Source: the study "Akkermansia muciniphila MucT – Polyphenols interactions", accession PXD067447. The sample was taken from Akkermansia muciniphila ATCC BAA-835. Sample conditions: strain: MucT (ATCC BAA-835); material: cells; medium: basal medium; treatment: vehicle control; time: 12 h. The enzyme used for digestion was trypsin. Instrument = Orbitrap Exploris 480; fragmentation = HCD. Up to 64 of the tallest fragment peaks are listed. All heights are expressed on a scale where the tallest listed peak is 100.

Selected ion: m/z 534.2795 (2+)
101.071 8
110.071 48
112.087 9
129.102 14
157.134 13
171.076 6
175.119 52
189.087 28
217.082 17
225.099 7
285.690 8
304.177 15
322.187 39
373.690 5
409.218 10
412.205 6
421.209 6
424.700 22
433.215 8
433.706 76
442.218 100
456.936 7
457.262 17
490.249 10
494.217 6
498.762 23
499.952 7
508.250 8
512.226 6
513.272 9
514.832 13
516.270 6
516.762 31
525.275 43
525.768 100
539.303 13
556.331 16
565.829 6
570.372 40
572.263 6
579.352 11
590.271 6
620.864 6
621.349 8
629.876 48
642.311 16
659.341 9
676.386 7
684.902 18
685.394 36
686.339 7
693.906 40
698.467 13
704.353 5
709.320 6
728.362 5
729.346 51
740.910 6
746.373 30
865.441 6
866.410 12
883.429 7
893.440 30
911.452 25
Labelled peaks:
- Imm-Q, 101.07
- Imm-H, 110.07
- Imm-R-NH3, 112.09
- a2, 157.13
- y1, 175.12
- internal HS, 225.10
- b3-H2O, 304.18
- b3, 322.19
- y6++, 373.69
- b4, 409.22
- y7-H2O++, 433.22
- y7-NH3++, 433.71
- y7++, 442.22
- y8-NH3++, 490.25
- b5-H2O, 494.22
- y8++, 498.76
- b5, 512.23
- prec-H2O++, 525.28
- prec-NH3++, 525.77
- y4-NH3, 539.30
- y4, 556.33
- y5-NH3, 642.31
- y5, 659.34
- y6-H2O, 728.36
- y6-NH3, 729.35
- y6, 746.37
- a8, 865.44
- y7-NH3, 866.41
- y7, 883.43
- b8, 893.44
Proposed peptide: ALHSCPQRR
Estimated confidence: confident
Lower-ranked matches: n/a
PTMs: none | Precursor mass error: -0.9 ppm | Residues the ladder does not order: P6-R8